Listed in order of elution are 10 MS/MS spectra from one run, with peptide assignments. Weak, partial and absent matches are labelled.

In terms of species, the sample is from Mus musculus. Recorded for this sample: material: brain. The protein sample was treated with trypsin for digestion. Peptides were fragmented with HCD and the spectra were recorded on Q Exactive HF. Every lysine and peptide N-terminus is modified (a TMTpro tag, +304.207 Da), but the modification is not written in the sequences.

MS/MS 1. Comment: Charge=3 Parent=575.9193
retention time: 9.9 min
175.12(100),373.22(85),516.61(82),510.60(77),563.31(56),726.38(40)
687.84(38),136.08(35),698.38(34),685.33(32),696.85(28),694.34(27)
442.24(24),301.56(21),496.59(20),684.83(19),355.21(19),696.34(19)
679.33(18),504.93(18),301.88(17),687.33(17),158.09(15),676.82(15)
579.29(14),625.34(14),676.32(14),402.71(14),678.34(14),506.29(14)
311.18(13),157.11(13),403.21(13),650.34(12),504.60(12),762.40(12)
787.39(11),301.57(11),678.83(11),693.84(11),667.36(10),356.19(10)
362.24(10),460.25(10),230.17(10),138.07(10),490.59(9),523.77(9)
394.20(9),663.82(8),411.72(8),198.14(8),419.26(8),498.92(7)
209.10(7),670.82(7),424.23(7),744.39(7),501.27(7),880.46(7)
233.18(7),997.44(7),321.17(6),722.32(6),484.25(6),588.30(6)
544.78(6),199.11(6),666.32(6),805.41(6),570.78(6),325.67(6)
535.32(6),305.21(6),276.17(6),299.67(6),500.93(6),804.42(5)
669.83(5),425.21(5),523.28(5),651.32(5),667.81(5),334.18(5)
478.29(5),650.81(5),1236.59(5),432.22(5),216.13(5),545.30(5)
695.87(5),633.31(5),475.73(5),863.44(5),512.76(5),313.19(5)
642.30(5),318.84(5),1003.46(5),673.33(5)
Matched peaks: 175.12 = y1 | 373.22 = y3 | 563.31 = b4 | 726.38 = b5 | 136.08 = imm Y | 698.38 = a5 | 442.24 = y4-H3PO4 | 355.21 = y3-H2O | 158.09 = y1-NH3 | 506.29 = b3 | 157.11 = y1-H2O | 356.19 = y3-NH3 | 362.24 = b1 | 419.26 = b2 | 544.78 = b8-H3PO4(2+) | 535.32 = a4 | 305.21 = cleaved tag | 276.17 = y2 | 299.67 = y5-H3PO4(2+) | 478.29 = a3 | 432.22 = b6(2+) | 545.30 = b4-H2O | 863.44 = b6
Top candidate: GGSGYHS[Phospho]RS[Phospho]PTR
Reliability: confident
Matched intensity: 35% | Cleavages seen: 9 of 11 | Measured neutral mass: 1724.736 Da

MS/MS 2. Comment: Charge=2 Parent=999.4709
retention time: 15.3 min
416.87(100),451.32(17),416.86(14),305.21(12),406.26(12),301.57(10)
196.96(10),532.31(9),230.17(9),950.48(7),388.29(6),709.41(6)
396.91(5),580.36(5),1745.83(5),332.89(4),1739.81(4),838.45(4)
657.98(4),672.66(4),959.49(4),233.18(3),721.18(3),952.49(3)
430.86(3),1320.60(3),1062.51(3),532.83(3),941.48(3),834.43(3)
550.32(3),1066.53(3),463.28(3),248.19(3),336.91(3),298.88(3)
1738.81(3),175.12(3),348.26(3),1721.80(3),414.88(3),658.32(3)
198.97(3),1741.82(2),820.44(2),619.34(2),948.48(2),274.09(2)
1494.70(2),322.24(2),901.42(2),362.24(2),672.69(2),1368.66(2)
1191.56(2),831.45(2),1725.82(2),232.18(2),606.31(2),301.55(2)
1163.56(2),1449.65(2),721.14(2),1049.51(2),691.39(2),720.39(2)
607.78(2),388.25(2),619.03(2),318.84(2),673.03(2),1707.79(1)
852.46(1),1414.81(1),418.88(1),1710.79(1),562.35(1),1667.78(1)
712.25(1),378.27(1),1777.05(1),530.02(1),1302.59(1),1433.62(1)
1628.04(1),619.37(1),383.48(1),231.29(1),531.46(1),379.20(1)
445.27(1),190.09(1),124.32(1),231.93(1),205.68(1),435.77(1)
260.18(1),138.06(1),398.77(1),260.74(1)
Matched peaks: 451.32 = y1 | 305.21 = cleaved tag | 406.26 = b1 | 532.31 = b3-H3PO4 | 950.48 = precursor-H3PO4(2+) | 709.41 = y3 | 580.36 = y2 | 838.45 = y4 | 952.49 = y5 | 1320.60 = b10-H3PO4 | 1062.51 = b8-H3PO4 | 834.43 = b6-H3PO4 | 1066.53 = y6 | 463.28 = b2 | 820.44 = y4-H2O | 619.34 = b4-H3PO4 | 948.48 = b7-H3PO4 | 1494.70 = y11-H3PO4 | 1368.66 = y9 | 1191.56 = b9-H3PO4 | 1163.56 = y7-NH3 | 1449.65 = b11-H3PO4 | 1049.51 = y6-NH3 | 691.39 = y3-H2O | 720.39 = b5-H3PO4 | 562.35 = y2-H2O | 378.27 = a1 | 445.27 = b2-H2O
Top candidate: TGS[Phospho]STNNNEEEK
Reliability: tentative
Competing matches: TGSS[Phospho]TNNNEEEK, doubtful; TGSST[Phospho]NNNEEEK, doubtful
Localization is not certain.
Measured neutral mass: 1996.927 Da

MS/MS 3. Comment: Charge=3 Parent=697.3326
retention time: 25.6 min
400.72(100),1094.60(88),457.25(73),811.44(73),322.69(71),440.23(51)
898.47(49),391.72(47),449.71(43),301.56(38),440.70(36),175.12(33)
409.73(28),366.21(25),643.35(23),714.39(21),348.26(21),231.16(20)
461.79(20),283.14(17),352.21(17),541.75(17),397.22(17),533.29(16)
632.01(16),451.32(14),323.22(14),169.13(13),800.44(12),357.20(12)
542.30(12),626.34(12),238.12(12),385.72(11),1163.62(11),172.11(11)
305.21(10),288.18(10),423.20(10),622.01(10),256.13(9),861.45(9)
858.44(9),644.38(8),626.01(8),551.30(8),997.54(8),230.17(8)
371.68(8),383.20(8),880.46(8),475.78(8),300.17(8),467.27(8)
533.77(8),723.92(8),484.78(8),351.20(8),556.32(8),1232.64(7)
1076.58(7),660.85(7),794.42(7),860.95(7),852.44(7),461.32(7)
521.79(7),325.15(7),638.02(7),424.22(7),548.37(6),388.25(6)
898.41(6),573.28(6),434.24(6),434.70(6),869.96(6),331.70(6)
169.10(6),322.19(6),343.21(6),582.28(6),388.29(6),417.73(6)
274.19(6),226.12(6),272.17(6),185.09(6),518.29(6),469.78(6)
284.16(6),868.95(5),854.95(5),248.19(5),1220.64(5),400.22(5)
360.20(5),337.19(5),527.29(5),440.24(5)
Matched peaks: 1094.60 = y11 | 457.25 = y4 | 811.44 = y8 | 322.69 = b3-H3PO4(2+) | 440.23 = y4-NH3 | 898.47 = y9 | 449.71 = b5-H3PO4(2+) | 175.12 = y1 | 366.21 = b4-H3PO4(2+) | 643.35 = y6 | 714.39 = y7 | 231.16 = b1(2+) | 283.14 = int(PGQ) | 397.22 = y8-H2O(2+) | 238.12 = int(SPA-H2O) | 1163.62 = y12-H3PO4 | 305.21 = cleaved tag | 288.18 = b2(2+) | 256.13 = int(SPA) | 644.38 = b3-H3PO4 | 997.54 = y10 | 371.68 = b3(2+) | 880.46 = y9-H2O | 556.32 = y5 | 1076.58 = y11-H2O | 794.42 = y8-NH3 | 461.32 = b1 | 898.41 = b5-H3PO4 | 169.10 = int(PA) | 185.09 = int(SP) | 284.16 = int(PVS) | 360.20 = y3
Top candidate: RNS[Phospho]SS[Phospho]PVSPASVPGQR
Reliability: fairly confident
Competing matches: RNSS[Phospho]S[Phospho]PVSPASVPGQR, doubtful
Localization is not certain.
Matched intensity: 49% | Cleavages seen: 13 of 15 | Measured neutral mass: 2088.976 Da

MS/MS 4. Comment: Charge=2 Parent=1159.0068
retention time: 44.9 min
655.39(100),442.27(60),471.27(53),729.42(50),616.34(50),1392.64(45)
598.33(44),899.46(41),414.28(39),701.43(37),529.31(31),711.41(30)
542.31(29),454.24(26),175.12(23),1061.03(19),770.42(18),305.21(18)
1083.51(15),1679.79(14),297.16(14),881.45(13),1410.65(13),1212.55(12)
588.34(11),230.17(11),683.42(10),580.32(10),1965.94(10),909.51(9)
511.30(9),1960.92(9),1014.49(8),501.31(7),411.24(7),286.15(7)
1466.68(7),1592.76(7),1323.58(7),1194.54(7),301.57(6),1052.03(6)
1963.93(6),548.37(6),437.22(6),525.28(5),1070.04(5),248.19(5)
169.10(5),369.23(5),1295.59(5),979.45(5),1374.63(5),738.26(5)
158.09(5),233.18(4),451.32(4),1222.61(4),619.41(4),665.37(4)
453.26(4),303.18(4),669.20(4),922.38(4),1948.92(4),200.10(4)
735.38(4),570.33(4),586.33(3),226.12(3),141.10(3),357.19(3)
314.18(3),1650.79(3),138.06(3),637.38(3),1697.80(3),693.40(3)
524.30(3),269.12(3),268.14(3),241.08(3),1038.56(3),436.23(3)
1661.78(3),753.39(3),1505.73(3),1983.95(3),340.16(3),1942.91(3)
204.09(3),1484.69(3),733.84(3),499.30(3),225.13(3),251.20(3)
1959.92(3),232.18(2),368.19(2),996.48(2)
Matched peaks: 655.39 = y6 | 442.27 = b1 | 471.27 = y4 | 729.42 = b4 | 616.34 = b3 | 598.33 = b3-H2O | 899.46 = y8 | 414.28 = a1 | 701.43 = a4 | 529.31 = b2 | 711.41 = b4-H2O | 542.31 = y5 | 454.24 = y4-NH3 | 175.12 = y1 | 770.42 = y7 | 305.21 = cleaved tag | 1083.51 = y10-H3PO4 | 297.16 = int(PAQ) | 881.45 = y8-H2O | 1212.55 = y11-H3PO4 | 588.34 = a3 | 909.51 = b6-H3PO4 | 511.30 = b2-H2O | 1014.49 = y9 | 501.31 = a2 | 286.15 = y2-NH3 | 525.28 = y5-NH3 | 169.10 = int(AP) | 158.09 = y1-NH3 | 453.26 = y4-H2O | 303.18 = y2 | 200.10 = int(AQ) | 141.10 = int(AP-CO) | 357.19 = y3-NH3 | 1038.56 = b7-H3PO4 | 753.39 = y7-NH3 | 368.19 = int(APAQ) | 996.48 = y9-H2O
Top candidate: HSSLPT[Phospho]ES[Phospho]DEDIAPAQR
Reliability: fairly confident
Competing matches: HSS[Phospho]LPTES[Phospho]DEDIAPAQR, doubtful
Localization is not certain.
Matched intensity: 69% | Cleavages seen: 12 of 16 | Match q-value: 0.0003 | Measured neutral mass: 2315.999 Da

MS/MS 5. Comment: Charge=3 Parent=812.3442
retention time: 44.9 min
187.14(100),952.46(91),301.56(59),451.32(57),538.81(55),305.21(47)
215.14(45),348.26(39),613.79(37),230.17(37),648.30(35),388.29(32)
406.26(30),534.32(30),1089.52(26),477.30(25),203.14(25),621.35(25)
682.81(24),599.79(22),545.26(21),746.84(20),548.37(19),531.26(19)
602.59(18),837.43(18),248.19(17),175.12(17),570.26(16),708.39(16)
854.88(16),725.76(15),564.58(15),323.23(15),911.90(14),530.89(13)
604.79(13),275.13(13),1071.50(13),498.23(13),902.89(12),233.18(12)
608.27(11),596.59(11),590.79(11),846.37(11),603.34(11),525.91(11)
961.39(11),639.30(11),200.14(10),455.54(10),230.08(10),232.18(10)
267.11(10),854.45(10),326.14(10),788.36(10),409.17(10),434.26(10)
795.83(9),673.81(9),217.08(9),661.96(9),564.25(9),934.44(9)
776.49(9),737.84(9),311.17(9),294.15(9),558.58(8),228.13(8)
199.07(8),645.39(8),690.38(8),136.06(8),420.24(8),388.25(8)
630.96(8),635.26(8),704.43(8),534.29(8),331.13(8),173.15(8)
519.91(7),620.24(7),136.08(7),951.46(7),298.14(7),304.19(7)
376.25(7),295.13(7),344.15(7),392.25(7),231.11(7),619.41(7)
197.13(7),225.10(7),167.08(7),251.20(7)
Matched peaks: 952.46 = b7 | 305.21 = cleaved tag | 613.79 = b9(2+) | 648.30 = b10-H3PO4(2+) | 406.26 = b1 | 534.32 = b3 | 1089.52 = b8 | 477.30 = b2 | 203.14 = y2 | 621.35 = b4 | 545.26 = b8(2+) | 837.43 = b6 | 708.39 = b5 | 604.79 = b9-H2O(2+) | 1071.50 = b8-H2O | 603.34 = b4-H2O | 795.83 = b12-H3PO4(2+) | 934.44 = b7-H2O | 690.38 = b5-H2O | 331.13 = int(TDN) | 304.19 = y3
Top candidate: TAGSSEDHHS[Phospho]S[Phospho]QTDNITLA
Reliability: leaning
Competing matches: TAGSSEDHHS[Phospho]SQT[Phospho]DNITLA, doubtful
Localization is not certain.
Measured neutral mass: 2434.011 Da

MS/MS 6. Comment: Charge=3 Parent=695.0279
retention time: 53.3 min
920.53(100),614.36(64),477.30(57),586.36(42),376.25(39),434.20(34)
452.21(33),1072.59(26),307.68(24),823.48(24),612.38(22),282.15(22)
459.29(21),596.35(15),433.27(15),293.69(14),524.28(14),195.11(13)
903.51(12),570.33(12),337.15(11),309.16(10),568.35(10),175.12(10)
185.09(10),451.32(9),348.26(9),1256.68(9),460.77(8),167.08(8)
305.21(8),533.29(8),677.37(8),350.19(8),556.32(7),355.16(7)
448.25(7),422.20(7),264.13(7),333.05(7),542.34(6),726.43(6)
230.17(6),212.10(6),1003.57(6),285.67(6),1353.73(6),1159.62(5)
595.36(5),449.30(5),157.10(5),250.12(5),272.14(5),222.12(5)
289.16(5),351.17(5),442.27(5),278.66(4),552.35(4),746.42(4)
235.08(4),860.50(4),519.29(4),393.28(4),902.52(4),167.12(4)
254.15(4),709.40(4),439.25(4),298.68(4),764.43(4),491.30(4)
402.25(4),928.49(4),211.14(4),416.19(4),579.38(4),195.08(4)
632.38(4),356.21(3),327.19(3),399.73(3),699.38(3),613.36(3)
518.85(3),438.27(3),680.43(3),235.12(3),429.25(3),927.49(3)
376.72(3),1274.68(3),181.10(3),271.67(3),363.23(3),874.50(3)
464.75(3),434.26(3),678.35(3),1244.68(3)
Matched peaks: 920.53 = y8 | 614.36 = b3 | 477.30 = b2 | 586.36 = a3 | 376.25 = b1 | 307.68 = b3(2+) | 823.48 = y7 | 612.38 = y5 | 282.15 = int(PPS) | 459.29 = b2-H2O | 596.35 = b3-H2O | 195.11 = int(PP) | 903.51 = y8-NH3 | 309.16 = int(PPN) | 175.12 = y1 | 185.09 = int(PS) | 348.26 = a1 | 460.77 = y8(2+) | 167.08 = int(PS-H2O) | 305.21 = cleaved tag | 533.29 = b8-H3PO4(2+) | 448.25 = b6(2+) | 264.13 = int(PPS-H2O) | 726.43 = y6 | 212.10 = int(PN) | 1003.57 = y9-H3PO4 | 595.36 = y5-NH3 | 449.30 = a2 | 157.10 = int(PS-CO) | 272.14 = y2-NH3 | 289.16 = y2 | 519.29 = int(PPNPL) | 167.12 = int(PP-CO) | 709.40 = y6-NH3 | 439.25 = b6-H2O(2+) | 298.68 = b3-H2O(2+) | 402.25 = y3 | 211.14 = int(PL) | 632.38 = int(PPNPLL) | 356.21 = b4(2+) | 438.27 = int(NPLL) | 235.12 = int(HP) | 1274.68 = y12-H3PO4
Top candidate: ATHPPSST[Phospho]PPNPLLNR
Reliability: leaning
Competing matches: ATHPPS[Phospho]STPPNPLLNR, doubtful; ATHPPSS[Phospho]TPPNPLLNR, doubtful
Localization is not certain.
Measured neutral mass: 2082.062 Da

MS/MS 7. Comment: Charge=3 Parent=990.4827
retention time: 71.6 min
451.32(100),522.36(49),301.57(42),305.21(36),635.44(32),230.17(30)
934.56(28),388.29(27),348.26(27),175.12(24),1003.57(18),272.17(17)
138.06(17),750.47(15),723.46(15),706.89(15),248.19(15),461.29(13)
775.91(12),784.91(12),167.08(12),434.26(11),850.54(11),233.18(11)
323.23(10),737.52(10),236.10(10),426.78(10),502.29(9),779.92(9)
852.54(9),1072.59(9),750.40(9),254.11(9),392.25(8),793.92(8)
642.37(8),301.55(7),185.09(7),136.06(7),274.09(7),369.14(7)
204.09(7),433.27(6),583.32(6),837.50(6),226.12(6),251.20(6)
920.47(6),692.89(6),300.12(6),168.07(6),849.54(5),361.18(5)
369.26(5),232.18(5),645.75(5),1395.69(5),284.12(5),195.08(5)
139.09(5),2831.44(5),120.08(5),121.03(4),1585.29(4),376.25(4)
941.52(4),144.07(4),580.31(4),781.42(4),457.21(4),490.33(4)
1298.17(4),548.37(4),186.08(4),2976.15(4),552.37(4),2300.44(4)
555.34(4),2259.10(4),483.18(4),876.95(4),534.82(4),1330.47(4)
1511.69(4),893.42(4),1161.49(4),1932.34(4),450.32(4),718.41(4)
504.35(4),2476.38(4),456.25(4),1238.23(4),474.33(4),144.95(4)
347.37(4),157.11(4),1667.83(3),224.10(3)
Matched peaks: 451.32 = y1 | 522.36 = y2 | 305.21 = cleaved tag | 635.44 = y3 | 934.56 = y6 | 1003.57 = y7-H3PO4 | 750.47 = y4 | 706.89 = b7-H3PO4(2+) | 461.29 = b3-H3PO4(2+) | 737.52 = b1 | 426.78 = b2(2+) | 502.29 = y7-H3PO4(2+) | 852.54 = b2 | 750.40 = b8-H3PO4(2+) | 793.92 = b9-H3PO4(2+) | 642.37 = b6-H3PO4(2+) | 837.50 = y5 | 300.12 = int(PSD) | 369.26 = b1(2+) | 120.08 = imm F | 534.82 = b4-H3PO4(2+) | 893.42 = y14-H2O(2+) | 504.35 = y2-H2O
Top candidate: KDS[Phospho]FSQESSPSS[Phospho]PSDLAK
Reliability: confident
Matched intensity: 40% | Cleavages seen: 8 of 17 | Measured neutral mass: 2968.426 Da

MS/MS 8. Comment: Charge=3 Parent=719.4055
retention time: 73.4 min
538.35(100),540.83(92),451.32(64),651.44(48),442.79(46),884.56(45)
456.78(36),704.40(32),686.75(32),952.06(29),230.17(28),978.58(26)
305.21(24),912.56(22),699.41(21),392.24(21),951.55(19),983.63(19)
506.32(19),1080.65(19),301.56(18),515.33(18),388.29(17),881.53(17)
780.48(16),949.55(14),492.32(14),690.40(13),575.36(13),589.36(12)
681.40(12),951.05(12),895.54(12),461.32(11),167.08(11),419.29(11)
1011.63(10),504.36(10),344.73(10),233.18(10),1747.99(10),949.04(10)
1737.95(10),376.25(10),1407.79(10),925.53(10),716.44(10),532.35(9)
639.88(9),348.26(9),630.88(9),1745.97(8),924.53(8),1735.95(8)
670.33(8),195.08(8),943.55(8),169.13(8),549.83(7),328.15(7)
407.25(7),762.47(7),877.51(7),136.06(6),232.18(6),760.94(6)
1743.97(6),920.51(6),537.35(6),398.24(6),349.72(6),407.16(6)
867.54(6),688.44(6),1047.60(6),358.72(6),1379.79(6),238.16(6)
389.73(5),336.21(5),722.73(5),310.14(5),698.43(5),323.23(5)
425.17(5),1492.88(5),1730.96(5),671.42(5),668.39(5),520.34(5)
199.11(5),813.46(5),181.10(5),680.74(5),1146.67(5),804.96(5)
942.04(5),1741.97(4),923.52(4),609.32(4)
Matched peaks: 538.35 = y2 | 540.83 = b8-H3PO4(2+) | 451.32 = y1 | 651.44 = y3 | 884.56 = a6 | 456.78 = b6(2+) | 704.40 = b11-H3PO4(2+) | 686.75 = precursor-H3PO4(3+) | 978.58 = y6 | 305.21 = cleaved tag | 912.56 = b6 | 699.41 = b4-NH3 | 983.63 = a7 | 506.32 = b7(2+) | 1080.65 = b8-H3PO4 | 515.33 = b2-NH3 | 881.53 = y5 | 780.48 = y4 | 589.36 = b9-H3PO4(2+) | 895.54 = b6-NH3 | 461.32 = b1 | 1011.63 = b7 | 504.36 = a2 | 1407.79 = b11-H3PO4 | 716.44 = b4 | 532.35 = b2 | 639.88 = b10-H3PO4(2+) | 328.15 = int(PTE) | 407.25 = b5(2+) | 762.47 = y4-H2O | 760.94 = b12-H3PO4(2+) | 398.24 = b5-H2O(2+) | 349.72 = b4-H2O(2+) | 688.44 = a4 | 1047.60 = y7-H3PO4 | 358.72 = b4(2+) | 310.14 = int(PTE-H2O) | 698.43 = b4-H2O | 520.34 = y2-H2O | 199.11 = int(PT) | 181.10 = int(PT-H2O) | 1146.67 = y8-H3PO4
Top candidate: RAPSPVVS[Phospho]PTELSK
Reliability: confident
Matched intensity: 59% | Cleavages seen: 12 of 13 | Measured neutral mass: 2155.195 Da

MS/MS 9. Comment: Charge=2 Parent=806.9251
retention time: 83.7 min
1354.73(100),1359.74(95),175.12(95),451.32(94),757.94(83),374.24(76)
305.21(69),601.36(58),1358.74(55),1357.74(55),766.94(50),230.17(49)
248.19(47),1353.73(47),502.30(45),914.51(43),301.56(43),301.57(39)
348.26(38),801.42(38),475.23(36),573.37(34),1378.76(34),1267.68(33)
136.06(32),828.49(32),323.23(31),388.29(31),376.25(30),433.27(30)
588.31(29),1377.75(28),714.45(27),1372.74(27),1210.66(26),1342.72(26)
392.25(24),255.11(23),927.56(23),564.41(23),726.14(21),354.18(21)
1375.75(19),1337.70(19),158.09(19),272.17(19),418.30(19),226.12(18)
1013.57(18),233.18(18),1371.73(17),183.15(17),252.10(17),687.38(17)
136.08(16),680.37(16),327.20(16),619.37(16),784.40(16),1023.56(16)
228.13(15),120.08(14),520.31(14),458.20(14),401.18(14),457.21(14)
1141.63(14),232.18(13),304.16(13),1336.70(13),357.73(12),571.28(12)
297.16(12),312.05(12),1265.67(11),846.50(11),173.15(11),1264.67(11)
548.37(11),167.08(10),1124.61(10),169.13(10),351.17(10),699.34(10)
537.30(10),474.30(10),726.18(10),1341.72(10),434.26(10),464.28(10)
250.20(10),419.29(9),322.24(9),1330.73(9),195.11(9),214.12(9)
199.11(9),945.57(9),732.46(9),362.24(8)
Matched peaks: 175.12 = y1 | 757.94 = precursor-H3PO4(2+) | 305.21 = cleaved tag | 601.36 = b3-H3PO4 | 502.30 = b2-H3PO4 | 914.51 = y8 | 801.42 = y7 | 475.23 = y4 | 828.49 = b5-H3PO4 | 588.31 = y5 | 714.45 = b4-H3PO4 | 927.56 = b6-H3PO4 | 158.09 = y1-NH3 | 1013.57 = y9 | 687.38 = y6 | 327.20 = int(VIN) | 784.40 = y7-NH3 | 458.20 = y4-NH3 | 401.18 = y3-NH3 | 457.21 = y4-H2O | 1141.63 = y10 | 304.16 = y2 | 571.28 = y5-NH3 | 1124.61 = y10-NH3 | 699.34 = b3
Top candidate: S[Phospho]QVINVIGNER
Reliability: confident
Matched intensity: 29% | Cleavages seen: 9 of 10 | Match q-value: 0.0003 | Measured neutral mass: 1611.836 Da

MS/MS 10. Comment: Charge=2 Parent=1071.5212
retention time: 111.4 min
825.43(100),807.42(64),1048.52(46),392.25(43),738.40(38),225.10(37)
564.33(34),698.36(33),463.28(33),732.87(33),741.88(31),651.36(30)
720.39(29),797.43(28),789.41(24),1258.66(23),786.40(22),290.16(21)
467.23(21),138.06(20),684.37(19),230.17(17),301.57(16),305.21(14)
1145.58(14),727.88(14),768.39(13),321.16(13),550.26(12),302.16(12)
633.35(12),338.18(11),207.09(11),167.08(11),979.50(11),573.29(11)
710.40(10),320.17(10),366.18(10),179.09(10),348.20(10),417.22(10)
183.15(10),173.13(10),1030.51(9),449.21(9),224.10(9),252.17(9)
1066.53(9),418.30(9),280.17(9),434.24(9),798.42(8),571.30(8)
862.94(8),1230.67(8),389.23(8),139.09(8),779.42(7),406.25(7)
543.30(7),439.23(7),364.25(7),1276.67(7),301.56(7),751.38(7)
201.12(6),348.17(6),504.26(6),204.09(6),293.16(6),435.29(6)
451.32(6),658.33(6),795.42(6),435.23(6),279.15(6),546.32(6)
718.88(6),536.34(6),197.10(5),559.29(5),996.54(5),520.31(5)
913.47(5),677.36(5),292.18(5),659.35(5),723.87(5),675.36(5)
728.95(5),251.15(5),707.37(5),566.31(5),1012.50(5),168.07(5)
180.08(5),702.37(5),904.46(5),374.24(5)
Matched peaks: 825.43 = b6 | 807.42 = b6-H2O | 1048.52 = b9-H3PO4 | 392.25 = b1 | 738.40 = b5 | 225.10 = int(HS) | 564.33 = b3 | 698.36 = b12-H3PO4(2+) | 463.28 = b2 | 741.88 = b13-H3PO4(2+) | 651.36 = b4 | 720.39 = b5-H2O | 797.43 = a6 | 1258.66 = b11-H3PO4 | 786.40 = y7 | 467.23 = int(HSLE) | 305.21 = cleaved tag | 1145.58 = b10-H3PO4 | 768.39 = y7-H2O | 633.35 = b4-H2O | 338.18 = int(IHS) | 207.09 = int(HS-H2O) | 979.50 = b8 | 710.40 = a5 | 320.17 = int(IHS-H2O) | 348.20 = int(PIH) | 798.42 = b14-H3PO4(2+) | 862.94 = b15-H3PO4(2+) | 364.25 = a1 | 201.12 = y2-H2O | 435.29 = a2 | 435.23 = int(PIHS) | 546.32 = b3-H2O | 536.34 = a3 | 197.10 = int(HS-CO) | 996.54 = y9 | 913.47 = b16-H3PO4(2+) | 677.36 = int(PIHSLE) | 251.15 = int(IH) | 904.46 = b7-H2O
Top candidate: SATSSSPGS[Phospho]PIHSLETSL
Reliability: confident
Matched intensity: 60% | Cleavages seen: 9 of 17 | Measured neutral mass: 2141.028 Da